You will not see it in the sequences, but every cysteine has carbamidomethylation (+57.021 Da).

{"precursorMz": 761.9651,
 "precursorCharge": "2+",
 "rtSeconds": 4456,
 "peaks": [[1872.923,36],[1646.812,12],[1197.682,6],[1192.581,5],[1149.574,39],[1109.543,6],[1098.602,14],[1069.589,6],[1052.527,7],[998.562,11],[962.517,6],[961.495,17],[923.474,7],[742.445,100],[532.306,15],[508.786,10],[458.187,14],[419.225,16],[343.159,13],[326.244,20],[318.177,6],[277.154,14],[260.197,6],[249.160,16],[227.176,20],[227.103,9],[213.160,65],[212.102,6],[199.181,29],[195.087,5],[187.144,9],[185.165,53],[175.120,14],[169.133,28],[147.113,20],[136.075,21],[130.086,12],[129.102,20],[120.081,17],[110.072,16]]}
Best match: VIIVENIPLLTNGK (99%)
Modified residues: none
Molecular formula: C70H123N17O20
Calculated mass: 1521.9130 Da
Share of listed intensity explained: 53%
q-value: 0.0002
Organism: Apis mellifera
Fragment assignments: {"y1-H2O": 129.10, "y1-NH3": 130.09, "y1": 147.11, "a2": 185.17, "int II-CO": 199.18, "b2": 213.16, "int II": 227.18, "y3": 318.18, "b3": 326.24, "int VEN": 343.16, "y4": 419.23, "y5": 532.31, "y7": 742.45, "y11": 1197.68}

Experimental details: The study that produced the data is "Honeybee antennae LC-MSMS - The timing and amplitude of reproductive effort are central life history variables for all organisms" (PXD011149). The sample is from Apis mellifera. The digest was prepared with trypsin. Measurements were performed with Q Exactive as the instrument.